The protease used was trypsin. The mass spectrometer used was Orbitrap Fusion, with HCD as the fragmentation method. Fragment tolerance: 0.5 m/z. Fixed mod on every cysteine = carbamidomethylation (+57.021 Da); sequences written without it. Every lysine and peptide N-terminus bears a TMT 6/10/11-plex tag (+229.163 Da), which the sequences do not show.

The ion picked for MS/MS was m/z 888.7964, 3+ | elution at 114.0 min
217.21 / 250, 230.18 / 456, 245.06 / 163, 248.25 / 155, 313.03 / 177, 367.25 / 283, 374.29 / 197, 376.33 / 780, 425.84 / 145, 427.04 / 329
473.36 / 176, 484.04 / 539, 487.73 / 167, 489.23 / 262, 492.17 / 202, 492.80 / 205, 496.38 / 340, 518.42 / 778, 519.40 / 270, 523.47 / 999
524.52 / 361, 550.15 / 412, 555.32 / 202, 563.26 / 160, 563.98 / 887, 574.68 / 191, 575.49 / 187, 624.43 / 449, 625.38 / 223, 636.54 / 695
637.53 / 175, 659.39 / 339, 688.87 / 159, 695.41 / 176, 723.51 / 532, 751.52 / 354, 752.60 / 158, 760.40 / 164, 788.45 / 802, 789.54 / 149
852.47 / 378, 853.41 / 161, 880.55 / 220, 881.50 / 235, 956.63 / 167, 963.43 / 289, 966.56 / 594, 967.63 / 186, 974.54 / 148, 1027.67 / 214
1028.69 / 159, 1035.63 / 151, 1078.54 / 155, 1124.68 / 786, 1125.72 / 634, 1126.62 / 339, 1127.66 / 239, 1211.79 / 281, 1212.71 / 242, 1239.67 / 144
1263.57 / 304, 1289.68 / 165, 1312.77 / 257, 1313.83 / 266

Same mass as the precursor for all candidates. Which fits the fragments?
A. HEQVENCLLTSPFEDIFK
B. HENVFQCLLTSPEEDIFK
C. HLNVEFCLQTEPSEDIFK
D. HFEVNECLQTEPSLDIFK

Answer A: HEQVENCLLTSPFEDIFK.

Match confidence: almost certain, 99%
Peak annotations: 313.03 b3^2 | 367.25 b1 | 376.33 y1 | 427.04 b5^2 | 484.04 b6^2 | 496.38 b2 | 523.47 y2 | 524.52 y2+i | 563.98 b7^2 | 624.43 b3 | 625.38 b3+i | 636.54 y3 | 637.53 y3+i | 723.51 b4 | 751.52 y4 | 752.60 y4+i | 852.47 b5 | 853.41 b5+i | 880.55 y5 | 966.56 b6 | 967.63 b6+i | 1027.67 y6 | 1028.69 y6+i | 1124.68 y7 | 1125.72 y7+i | 1211.79 y8 | 1212.71 y8+i | 1239.67 b8 | 1312.77 y9 | 1313.83 y9+i